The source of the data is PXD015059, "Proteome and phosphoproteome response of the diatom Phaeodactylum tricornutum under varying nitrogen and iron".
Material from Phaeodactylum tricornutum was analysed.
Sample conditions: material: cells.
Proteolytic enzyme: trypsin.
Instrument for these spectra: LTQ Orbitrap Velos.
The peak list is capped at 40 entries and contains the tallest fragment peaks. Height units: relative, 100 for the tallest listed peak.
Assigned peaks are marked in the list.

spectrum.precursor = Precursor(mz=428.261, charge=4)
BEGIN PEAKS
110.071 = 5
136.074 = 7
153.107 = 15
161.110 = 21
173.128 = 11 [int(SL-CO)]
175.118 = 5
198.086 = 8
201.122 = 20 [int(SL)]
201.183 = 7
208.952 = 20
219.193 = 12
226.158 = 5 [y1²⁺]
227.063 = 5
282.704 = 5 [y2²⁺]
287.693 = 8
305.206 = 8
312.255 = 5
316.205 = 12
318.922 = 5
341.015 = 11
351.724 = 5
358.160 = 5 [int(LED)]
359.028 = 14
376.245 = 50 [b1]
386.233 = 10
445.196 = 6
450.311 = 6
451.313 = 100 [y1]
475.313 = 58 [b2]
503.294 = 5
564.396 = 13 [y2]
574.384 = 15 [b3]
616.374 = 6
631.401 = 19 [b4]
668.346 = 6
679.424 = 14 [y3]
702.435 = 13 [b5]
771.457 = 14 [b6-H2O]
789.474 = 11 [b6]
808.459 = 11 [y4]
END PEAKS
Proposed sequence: [iTRAQ8plex]-AVVGASLEDIK[iTRAQ8plex] 99%
Modified residues: an iTRAQ 8-plex tag on the N-terminus and an iTRAQ 8-plex tag on K11; Monoisotopic mass: 1709.0185 Da; Source protein: Large ribosomal subunit protein eL24-related N-terminal domain-containing protein (PHATRDRAFT_19152, B7FUP5); Protein positions: 83-93; Organism: Phaeodactylum tricornutum; Order not shown by the fragments: none